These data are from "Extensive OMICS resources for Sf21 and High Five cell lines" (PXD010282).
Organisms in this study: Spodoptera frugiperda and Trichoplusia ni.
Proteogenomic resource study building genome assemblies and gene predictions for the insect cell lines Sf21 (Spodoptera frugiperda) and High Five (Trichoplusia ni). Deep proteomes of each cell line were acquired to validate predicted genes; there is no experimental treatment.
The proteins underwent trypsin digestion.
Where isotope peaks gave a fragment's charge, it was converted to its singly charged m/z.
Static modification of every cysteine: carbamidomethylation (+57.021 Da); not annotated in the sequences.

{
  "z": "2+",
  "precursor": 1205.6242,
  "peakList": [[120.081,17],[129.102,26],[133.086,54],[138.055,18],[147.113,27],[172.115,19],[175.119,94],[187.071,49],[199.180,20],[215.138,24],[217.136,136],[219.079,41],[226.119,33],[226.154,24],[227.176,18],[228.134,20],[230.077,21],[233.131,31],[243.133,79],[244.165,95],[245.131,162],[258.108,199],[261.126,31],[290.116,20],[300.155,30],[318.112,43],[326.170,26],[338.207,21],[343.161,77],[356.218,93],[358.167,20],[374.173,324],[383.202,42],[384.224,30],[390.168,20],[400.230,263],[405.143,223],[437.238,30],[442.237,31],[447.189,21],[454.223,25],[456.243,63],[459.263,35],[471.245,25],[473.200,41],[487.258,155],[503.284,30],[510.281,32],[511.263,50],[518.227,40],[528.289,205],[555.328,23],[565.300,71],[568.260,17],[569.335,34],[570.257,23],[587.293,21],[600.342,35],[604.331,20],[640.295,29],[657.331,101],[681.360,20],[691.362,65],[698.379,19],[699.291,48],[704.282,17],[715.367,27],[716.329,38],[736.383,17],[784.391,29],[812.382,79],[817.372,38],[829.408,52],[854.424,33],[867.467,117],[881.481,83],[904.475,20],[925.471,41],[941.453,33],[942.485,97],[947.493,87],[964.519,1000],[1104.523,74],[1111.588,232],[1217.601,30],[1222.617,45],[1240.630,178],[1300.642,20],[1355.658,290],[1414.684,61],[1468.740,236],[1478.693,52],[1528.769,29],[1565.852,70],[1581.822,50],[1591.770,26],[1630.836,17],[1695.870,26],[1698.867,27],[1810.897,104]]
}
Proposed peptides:
  MLELIDNLIDEFPPIEQPQR (confident, 99%)
PTMs: none
Elemental formula: C108H172N26O34S
Calculated mass: 2409.2250 Da
Mass error: +3.7 ppm
Cleavages seen: 16 of 19
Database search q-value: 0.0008
Source protein: Serine/threonine-protein phosphatase 2A activator (LOC118262483, A0A9R0EF00)
Residues: 106-125
Measured neutral mass: 2409.234 Da
Peak annotations:
  964.52 y8+
  374.17 b3+
  1355.66 y11+
  400.23 y3+
  1468.74 y12+
  1111.59 y9+
  528.29 y4+
  258.11 internal EQ
  1240.63 y10+
  245.13 b2+
  487.26 b4+
  217.14 a2+
  867.47 y7+
  1810.90 y15+
  657.33 y5+
  175.12 y1+
  356.22 internal LEL
  947.49 y8-NH3+
  243.13 internal LE
  812.38 b7-NH3+
  343.16 internal IDN
  565.30 internal PPIEQ
  456.24 internal LIDN
  829.41 b7+
  511.26 y4-NH3+
  1581.82 y13+
  1222.62 y10-H2O+
  383.20 y3-NH3+
  925.47 b8-NH3+
  459.26 a4+
  600.34 b5+
  226.12 internal QP
  510.28 y4-H2O+
  437.24 internal PPIE
  715.37 b6+
  1695.87 y14+
  471.25 internal ELID
  215.14 internal LE-CO
  230.08 internal DN
  338.21 internal LEL-H2O
  199.18 internal LI-CO
  228.13 internal NL
  227.18 internal LI
  120.08 imm F